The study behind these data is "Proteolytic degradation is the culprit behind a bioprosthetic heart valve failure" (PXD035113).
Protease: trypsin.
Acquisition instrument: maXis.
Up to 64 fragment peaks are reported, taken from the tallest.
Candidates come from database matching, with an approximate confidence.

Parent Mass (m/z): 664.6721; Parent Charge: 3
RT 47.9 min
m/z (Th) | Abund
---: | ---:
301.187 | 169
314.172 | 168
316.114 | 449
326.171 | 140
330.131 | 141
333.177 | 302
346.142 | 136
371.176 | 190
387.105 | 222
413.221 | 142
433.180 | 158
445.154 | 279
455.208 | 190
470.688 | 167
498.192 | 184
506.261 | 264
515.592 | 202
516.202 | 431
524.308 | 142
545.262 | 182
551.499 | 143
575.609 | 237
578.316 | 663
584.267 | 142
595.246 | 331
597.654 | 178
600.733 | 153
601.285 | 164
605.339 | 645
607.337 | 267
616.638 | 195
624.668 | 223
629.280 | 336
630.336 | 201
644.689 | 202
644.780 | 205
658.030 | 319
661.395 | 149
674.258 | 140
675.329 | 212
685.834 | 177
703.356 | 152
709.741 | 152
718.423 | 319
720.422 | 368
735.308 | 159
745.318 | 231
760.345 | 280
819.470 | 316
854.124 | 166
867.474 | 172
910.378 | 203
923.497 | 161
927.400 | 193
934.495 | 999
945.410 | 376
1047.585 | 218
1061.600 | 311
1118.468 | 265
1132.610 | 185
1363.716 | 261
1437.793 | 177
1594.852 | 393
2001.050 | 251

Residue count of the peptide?
Residue count: 18.

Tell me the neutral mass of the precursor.
Evaluating 3 × (m/z − 1.00728) gives 1990.994 Da.

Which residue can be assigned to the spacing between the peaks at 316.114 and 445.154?
For a gap of 129.040, the match is glutamate (E), with residue mass 129.043.

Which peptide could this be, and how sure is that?
DAEEAISQTIDTIVDMIK, probability 0.90

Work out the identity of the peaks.
506.261: y4
605.339: y5
718.423: y6
819.470: y7
934.495: y8
1047.585: y9
1363.716: y12
316.114: b3
445.154: b4
516.202: b5
629.280: b6
945.410: b9
630.336: y11-17^2
498.192: b5-18
927.400: b9-18
601.285: a6
314.172: internal-EAI
330.131: internal-AEE
346.142: internal-VDM